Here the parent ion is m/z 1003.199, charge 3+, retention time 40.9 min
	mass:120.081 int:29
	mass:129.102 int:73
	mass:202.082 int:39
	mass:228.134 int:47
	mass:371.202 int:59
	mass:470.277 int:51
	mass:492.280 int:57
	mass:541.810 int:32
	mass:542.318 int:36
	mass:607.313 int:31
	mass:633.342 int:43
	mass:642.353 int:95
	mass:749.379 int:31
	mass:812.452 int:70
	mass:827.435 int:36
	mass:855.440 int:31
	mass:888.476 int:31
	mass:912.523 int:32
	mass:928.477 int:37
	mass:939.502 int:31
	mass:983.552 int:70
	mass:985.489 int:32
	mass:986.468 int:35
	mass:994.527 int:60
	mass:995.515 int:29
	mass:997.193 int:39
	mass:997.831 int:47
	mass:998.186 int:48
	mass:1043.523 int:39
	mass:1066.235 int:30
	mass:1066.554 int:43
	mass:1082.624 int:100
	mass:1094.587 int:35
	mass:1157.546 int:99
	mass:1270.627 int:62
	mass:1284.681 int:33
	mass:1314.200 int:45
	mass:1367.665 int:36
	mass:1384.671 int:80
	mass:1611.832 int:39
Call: KTLQALEQAVNSLNLNLDNTEDIVHSK
Posterior probability: 0.90
Modified residues: none
Backbone bonds with an ion: 12 of 26
From protein: histidine kinase (Celly_1237, F0RGN6)
Protein's organism: Cellulophaga lytica
Order not fixed by the main ion series: K1-Q8, N11-S12, L13-N14, D18-N19, E21-I23, H25-K27
Peak identities: 371.202 [y3] | 470.277 [y4] | 827.435 [y7] | 928.477 [y8] | 1157.546 [y10] | 1270.627 [y11] | 1384.671 [y12] | 749.379 [y13++] | 912.523 [b8] | 983.552 [b9] | 492.280 [b9++] | 1082.624 [b10] | 541.810 [b10++] | 642.353 [b12++] | 812.452 [b15++] | 129.102 [y1-H2O] | 1367.665 [y12-NH3] | 633.342 [b12-H2O++] | 997.193 [prec-H2O+++] | 202.082 [int(NS)] | 228.134 [int(LN)]

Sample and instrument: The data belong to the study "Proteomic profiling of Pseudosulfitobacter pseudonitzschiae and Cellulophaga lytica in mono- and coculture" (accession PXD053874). Species listed for the study: Cellulophaga lytica and Pseudosulfitobacter pseudonitzschiae. The proteins were cleaved with trypsin. The peptide ions were fragmented by HCD; the mass spectrometer was Orbitrap Exploris 480.